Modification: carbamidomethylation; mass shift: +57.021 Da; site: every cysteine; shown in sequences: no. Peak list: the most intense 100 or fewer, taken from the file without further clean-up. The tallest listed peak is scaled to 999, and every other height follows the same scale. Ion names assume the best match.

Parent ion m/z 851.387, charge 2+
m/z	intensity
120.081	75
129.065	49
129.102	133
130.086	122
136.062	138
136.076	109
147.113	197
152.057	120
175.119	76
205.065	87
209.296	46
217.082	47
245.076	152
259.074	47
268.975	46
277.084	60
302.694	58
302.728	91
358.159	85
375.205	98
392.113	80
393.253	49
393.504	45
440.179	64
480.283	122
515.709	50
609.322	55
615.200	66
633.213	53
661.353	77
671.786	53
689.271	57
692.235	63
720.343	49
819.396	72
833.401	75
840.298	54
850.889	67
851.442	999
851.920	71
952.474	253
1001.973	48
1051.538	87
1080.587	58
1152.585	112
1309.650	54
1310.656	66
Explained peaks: 120.081: F immonium; 129.102: y1-H2O; 130.086: y1-NH3; 147.113: y1; 205.065: int. M(ox)G; 217.082: a2; 245.076: b2; 259.074: int. EM(ox)-H2O; 277.084: int. EM(ox); 392.113: b3; 393.253: y3; 480.283: y4; 609.322: y5; 633.213: b6-H2O; 952.474: y8; 1051.538: y9; 1152.585: y10; 1310.656: y12
Proposed sequence: DEM(ox)GTTVTNQESFVK (high, 99%)
Chemical formula: C70H112N18O29S | Bonds covered: 9 of 14 | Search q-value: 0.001 | Source protein: Novel protein (sth-1, G5ECQ4) | Location: 36-50 | Organism: Caenorhabditis elegans | Neutral mass: 1700.759 Da | Order taken from the database: D1-E2, G4-T5, T8-Q10, F13-V14

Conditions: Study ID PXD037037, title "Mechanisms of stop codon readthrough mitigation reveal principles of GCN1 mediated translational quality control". The study's record names Caenorhabditis elegans and Homo sapiens. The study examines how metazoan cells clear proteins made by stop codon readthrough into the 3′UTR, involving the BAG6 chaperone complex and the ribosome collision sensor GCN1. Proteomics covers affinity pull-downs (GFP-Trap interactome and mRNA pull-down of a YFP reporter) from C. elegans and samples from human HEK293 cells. Proteolysis: trypsin. Which instrument and fragmentation? Q Exactive HF and HCD.